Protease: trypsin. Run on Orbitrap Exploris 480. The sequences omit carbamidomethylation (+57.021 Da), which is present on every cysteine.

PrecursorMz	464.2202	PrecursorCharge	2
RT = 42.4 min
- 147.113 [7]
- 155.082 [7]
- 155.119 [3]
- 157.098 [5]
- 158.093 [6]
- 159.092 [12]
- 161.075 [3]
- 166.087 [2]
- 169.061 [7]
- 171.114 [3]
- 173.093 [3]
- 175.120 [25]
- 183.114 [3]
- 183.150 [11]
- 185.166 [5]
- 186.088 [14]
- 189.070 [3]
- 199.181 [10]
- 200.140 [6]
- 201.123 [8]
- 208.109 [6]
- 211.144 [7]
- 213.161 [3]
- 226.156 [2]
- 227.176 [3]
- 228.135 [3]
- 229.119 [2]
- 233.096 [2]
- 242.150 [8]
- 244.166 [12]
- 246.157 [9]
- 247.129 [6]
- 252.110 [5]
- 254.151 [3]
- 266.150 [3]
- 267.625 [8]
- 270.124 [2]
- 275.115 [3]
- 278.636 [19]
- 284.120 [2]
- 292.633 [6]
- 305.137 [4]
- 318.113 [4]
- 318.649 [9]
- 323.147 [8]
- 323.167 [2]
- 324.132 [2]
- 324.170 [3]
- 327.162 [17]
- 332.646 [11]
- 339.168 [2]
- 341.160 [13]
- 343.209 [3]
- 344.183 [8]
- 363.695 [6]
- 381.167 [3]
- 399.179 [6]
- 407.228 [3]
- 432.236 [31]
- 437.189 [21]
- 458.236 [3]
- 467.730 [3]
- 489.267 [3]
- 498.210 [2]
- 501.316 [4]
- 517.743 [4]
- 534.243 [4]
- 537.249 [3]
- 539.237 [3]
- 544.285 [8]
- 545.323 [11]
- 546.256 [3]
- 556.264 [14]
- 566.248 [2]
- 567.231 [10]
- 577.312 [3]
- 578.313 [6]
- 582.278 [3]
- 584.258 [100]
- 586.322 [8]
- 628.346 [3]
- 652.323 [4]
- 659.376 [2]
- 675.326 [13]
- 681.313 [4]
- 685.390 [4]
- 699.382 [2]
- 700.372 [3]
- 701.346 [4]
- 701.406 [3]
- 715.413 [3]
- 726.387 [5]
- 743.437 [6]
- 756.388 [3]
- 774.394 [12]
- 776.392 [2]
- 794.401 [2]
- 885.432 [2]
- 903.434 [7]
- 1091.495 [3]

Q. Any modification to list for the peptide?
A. The answer is no.

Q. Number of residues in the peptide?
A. Its length is 8 residues.

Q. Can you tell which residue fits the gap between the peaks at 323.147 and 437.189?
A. The gap equals 114.042 and corresponds to asparagine (N), which has a residue mass of 114.043.

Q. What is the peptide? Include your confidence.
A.
* NAHNFPLD (confident)

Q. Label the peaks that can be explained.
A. 158.093 -> a2, 169.061 -> b2-NH3, 186.088 -> b2, 229.119 -> y2-H2O, 247.129 -> y2, 284.120 -> b5-NH3^2+, 292.633 -> b5^2+, 305.137 -> b3-H2O, 323.147 -> b3, 332.646 -> b6-NH3^2+, 341.160 -> b6^2+, 344.183 -> y3, 399.179 -> internal HNF, 437.189 -> b4, 556.264 -> a5, 566.248 -> b5-H2O, 567.231 -> b5-NH3, 584.258 -> b5, 681.313 -> b6, 776.392 -> b7-H2O, 794.401 -> b7